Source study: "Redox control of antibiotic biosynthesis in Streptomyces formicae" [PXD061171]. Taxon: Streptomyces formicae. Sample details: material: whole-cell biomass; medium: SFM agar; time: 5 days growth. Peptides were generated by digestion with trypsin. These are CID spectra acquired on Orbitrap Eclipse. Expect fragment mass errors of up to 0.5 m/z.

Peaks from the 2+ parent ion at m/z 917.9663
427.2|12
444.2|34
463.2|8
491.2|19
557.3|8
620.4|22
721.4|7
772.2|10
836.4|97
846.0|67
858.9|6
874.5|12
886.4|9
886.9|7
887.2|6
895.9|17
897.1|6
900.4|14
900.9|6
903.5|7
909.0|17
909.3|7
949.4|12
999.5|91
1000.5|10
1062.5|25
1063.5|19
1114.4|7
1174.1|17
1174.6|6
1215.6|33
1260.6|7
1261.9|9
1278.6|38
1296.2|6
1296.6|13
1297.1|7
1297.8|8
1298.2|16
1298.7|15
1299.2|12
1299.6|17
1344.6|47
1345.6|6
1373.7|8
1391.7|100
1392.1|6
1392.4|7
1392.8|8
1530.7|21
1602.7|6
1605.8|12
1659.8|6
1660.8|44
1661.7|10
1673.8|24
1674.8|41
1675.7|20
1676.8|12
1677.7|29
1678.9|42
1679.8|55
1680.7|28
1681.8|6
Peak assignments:
- 444.2: y4
- 557.3: y5
- 772.2: y7
- 886.4: y8
- 999.5: y9
- 1215.6: y11
- 1344.6: y12
- 491.2: b1
- 620.4: b2
- 721.4: b3
- 836.4: b4
- 949.4: b5
- 1278.6: b8
- 1391.7: b9
- 1660.8: b12
- 427.2: y4-NH3
- 1260.6: b8-H2O
- 1373.7: b9-H2O
- 463.2: a1
- 909.0: p-H2O 2+
- 1000.5: y9 isotope
- 1345.6: y12 isotope
- 1661.7: b12 isotope
Top hit: [TMTpro]-WETDLNTNIPGDR
Probability: 0.99
PTMs: a TMTpro tag on the N-terminus | Formula: C73[13C]7H124N20[15N]2O27 | Calculated monoisotopic mass: 1833.9182 Da | Precursor error: -0.1 ppm | Share of listed intensity explained: 50% | Backbone bonds with an ion: 9 of 12 | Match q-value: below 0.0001 | From protein: Beta-lactamase (KY5_5681c, A0A291QG68) | Residues: 178-190 | Neutral mass: 1833.918 Da | Residues whose order the peaks leave open: T7-N8, P10-D12